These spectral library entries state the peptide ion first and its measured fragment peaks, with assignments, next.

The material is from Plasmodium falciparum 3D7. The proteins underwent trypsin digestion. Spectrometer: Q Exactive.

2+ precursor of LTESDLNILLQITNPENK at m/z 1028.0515
126.092 : 3
129.103 : 5 (y1-H2O)
187.144 : 5 (a2)
197.129 : 8 (b2-H2O)
215.139 : 9 (b2)
226.119 : 3
227.103 : 3 (internal-PE)
228.134 : 7 (internal-LN)
231.099 : 4 (internal-TE)
244.130 : 3 (y2-NH3)
261.156 : 23 (y2)
275.081 : 3
326.173 : 8 (b3-H2O)
332.111 : 3 (internal-ESD)
341.145 : 8 (internal-NPE)
341.219 : 6 (internal-LNI)
342.133 : 2
433.158 : 6 (internal-TESD)
459.221 : 2
469.241 : 7 (y4-H2O)
470.227 : 5 (y4-NH3)
487.251 : 100 (y4)
510.218 : 5
528.231 : 10 (b5-H2O)
543.279 : 5
546.244 : 9 (b5)
583.285 : 3 (y5-H2O)
601.293 : 26 (y5)
614.306 : 4
641.313 : 5 (b6-H2O)
655.295 : 3
659.323 : 2 (b6)
702.341 : 28 (y6)
738.340 : 3
755.348 : 11 (b7-H2O)
770.415 : 10
773.368 : 13 (b7)
785.397 : 3
815.423 : 30 (y7)
841.436 : 4
851.427 : 4
868.433 : 3 (b8-H2O)
869.427 : 11 (b8-NH3)
871.463 : 8
886.448 : 10 (b8)
925.479 : 2 (y8-H2O)
926.459 : 8 (y8-NH3)
943.479 : 25 (y8)
954.500 : 3
982.525 : 3 (b9-NH3)
983.512 : 2
984.542 : 5
999.528 : 6 (b9)
1056.565 : 52 (y9)
1086.561 : 2
1112.623 : 3 (b10)
1154.650 : 3
1169.652 : 53 (y10)
1171.645 : 7
1282.716 : 12 (y11)
1396.773 : 16 (y12)
1509.877 : 3 (y13)
1747.894 : 2
2268.208 : 8
Confidence: 99%

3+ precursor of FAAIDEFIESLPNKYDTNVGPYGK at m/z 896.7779
121.084 : 6
126.055 : 6
126.091 : 3
129.102 : 8 (y1-H2O)
136.076 : 30 (imm Y)
147.113 : 3 (y1)
157.134 : 19 (internal-AI-CO)
183.149 : 5 (internal-LP-CO)
185.129 : 4 (internal-AI)
191.118 : 54 (a2)
199.181 : 3
204.087 : 5
204.135 : 7 (y2)
211.143 : 3 (internal-LP)
212.103 : 5 (internal-PN)
219.113 : 100 (b2)
233.129 : 3
239.140 : 10
245.077 : 7 (internal-DE)
245.129 : 10
260.196 : 4
261.159 : 3 (internal-FI)
277.118 : 5 (internal-EF)
283.144 : 12
290.150 : 59 (b3)
300.155 : 4 (internal-AID)
358.163 : 5 (internal-IDE)
367.200 : 4 (y3)
375.240 : 9
392.145 : 16 (internal-DEF)
405.181 : 4
426.167 : 6
427.215 : 4
448.045 : 3
459.224 : 4
464.249 : 12 (y4)
482.275 : 4
521.274 : 26 (y5)
522.268 : 4
571.279 : 3
645.312 : 4
690.832 : 3
744.372 : 4
835.427 : 12 (y8)
841.439 : 6
892.427 : 4
892.960 : 6
932.450 : 6 (y9-H2O)
947.966 : 4 (y17(2+))
950.468 : 5 (y9)
989.467 : 12
1004.502 : 7
1005.477 : 5
1022.508 : 5
1093.549 : 5
1113.523 : 8 (y10)
1200.101 : 5 (y21(2+))
1452.697 : 48 (y13)
1453.721 : 25
1895.964 : 12
1918.643 : 5
2286.083 : 53 (y20)
2400.176 : 24
2470.201 : 46 (y22)
Confidence: 99%

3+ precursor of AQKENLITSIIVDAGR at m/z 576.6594
120.078 : 8
129.102 : 9
130.086 : 2
131.118 : 2
136.076 : 8
147.113 : 4
158.093 : 2 (y1-NH3)
173.128 : 5
175.119 : 9 (y1)
183.076 : 2 (b2-NH3)
183.113 : 2
185.165 : 3
187.108 : 2
199.180 : 4
200.103 : 2 (b2)
201.124 : 6
215.139 : 3
225.124 : 2
233.164 : 2
234.139 : 2
239.094 : 13
242.150 : 10
284.055 : 2
284.158 : 2
285.009 : 10
286.148 : 2 (b5(2+))
299.062 : 8
302.135 : 2
303.177 : 37 (y3)
328.690 : 3
330.182 : 9
355.069 : 56
355.231 : 2
385.234 : 3
399.227 : 2 (b7(2+))
418.205 : 17 (y4)
444.237 : 2
475.258 : 2
485.268 : 4 (internal-KENL)
507.398 : 2
508.760 : 3
517.270 : 39 (y5)
533.273 : 3
561.326 : 7
571.287 : 2 (b5)
630.356 : 68 (y6)
659.366 : 3
660.386 : 16
666.351 : 3 (b6-H2O)
684.367 : 27 (b6)
743.441 : 8 (y7)
789.435 : 10
800.890 : 3
807.901 : 3
808.385 : 12
826.360 : 6
830.474 : 17 (y8)
892.490 : 4
931.523 : 30 (y9)
967.515 : 5 (b9-H2O)
1274.590 : 12
1373.674 : 25
1486.743 : 100
1597.773 : 13
Confidence: 99%